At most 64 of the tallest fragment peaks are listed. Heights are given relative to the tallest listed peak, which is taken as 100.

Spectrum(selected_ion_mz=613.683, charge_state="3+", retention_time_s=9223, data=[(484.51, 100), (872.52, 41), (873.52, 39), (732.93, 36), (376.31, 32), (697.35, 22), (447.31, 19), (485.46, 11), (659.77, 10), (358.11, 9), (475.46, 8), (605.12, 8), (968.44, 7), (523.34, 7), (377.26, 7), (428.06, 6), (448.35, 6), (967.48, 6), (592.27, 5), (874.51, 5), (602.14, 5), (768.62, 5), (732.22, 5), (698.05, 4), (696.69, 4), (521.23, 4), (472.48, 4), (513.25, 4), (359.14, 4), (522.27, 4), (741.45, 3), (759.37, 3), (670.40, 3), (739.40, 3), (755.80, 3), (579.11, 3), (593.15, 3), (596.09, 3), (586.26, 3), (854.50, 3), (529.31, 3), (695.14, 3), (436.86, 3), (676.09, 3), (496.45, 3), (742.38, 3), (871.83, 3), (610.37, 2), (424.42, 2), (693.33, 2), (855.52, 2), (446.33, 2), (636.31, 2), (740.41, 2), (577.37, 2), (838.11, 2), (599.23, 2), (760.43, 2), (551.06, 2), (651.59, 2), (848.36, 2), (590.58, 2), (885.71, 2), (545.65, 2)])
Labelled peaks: 376.31 -> y1 +K[TMT6plex]; 447.31 -> y2 +A; 610.37 -> y3 +Y; 739.40 -> y4 +E; 967.48 -> y6 +PM; 484.51 -> y6 2+; 759.37 -> b5; 872.52 -> b6 +I; 697.35 -> b10 2+; 358.11 -> y1-H2O; 377.26 -> y1 13C; 448.35 -> y2 13C; 760.43 -> b5 13C
Sequences that fit: {"[TMT6plex]-ILESSIPMEYAK[TMT6plex]": 0.99}
Modifications: a TMT 6/10/11-plex tag on the N-terminus and a TMT 6/10/11-plex tag on K12; Formula: C78[13C]8H141N15[15N]2O24S; Theoretical neutral mass: 1838.0265 Da; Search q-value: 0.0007; Source protein: Tudor domain-containing protein 3 (TDRD3, Q9H7E2); Location: 543-554; Protein's organism: Homo sapiens; Neutral mass: 1838.027 Da; Stretches of unproven order: I1-S5, P7-M8

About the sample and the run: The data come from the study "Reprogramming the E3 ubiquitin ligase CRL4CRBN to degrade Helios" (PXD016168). Organism(s): Homo sapiens. Urea lysis, reduction/alkylation, methanol/chloroform precipitation, LysC/trypsin digestion, TMT 11-plex labelling, high-pH reversed-phase fractionation into 24 pooled fractions; nanoLC 190 min gradient on Orbitrap Fusion Lumos. Experimental condition: run type: fraction series; strain: Jurkat; material: cells; health: T-cell acute lymphoblastic leukemia cell line; time: 4 hours; tmt channels: vehicle (DMSO) x3, ALV1 1 µM, ALV2 1 µM; fraction: 5. Digestion protease: trypsin. Which instrument and fragmentation? Orbitrap Fusion Lumos and CID. Fragments were measured at unit resolution, so match them within 0.5 m/z.